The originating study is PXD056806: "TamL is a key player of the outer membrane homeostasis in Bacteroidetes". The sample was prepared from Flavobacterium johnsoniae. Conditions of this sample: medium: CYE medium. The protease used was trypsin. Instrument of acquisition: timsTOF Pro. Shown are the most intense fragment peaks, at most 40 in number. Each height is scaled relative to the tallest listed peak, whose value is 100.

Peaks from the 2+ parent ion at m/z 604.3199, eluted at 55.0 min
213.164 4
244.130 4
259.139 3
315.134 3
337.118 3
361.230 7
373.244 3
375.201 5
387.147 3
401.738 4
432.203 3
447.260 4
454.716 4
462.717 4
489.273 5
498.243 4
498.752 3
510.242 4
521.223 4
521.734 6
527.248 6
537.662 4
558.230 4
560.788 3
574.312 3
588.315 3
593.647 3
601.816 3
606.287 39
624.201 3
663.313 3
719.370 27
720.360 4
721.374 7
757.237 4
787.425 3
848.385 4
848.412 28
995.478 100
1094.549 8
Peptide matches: {"IVFELSNETR": 0.99}
Mods: none | Calculated mass: 1206.6245 Da | Precursor mass error: +0.7 ppm | Protein's organism: Flavobacterium johnsoniae | Order taken from the database: S6-R10
Identified fragments: y8 at 995.48, y5 at 606.29, y7 at 848.41, y6 at 719.37, y9 at 1094.55, b4 at 489.27, b2 at 213.16, y8²⁺ at 498.24, y2-NH3 at 259.14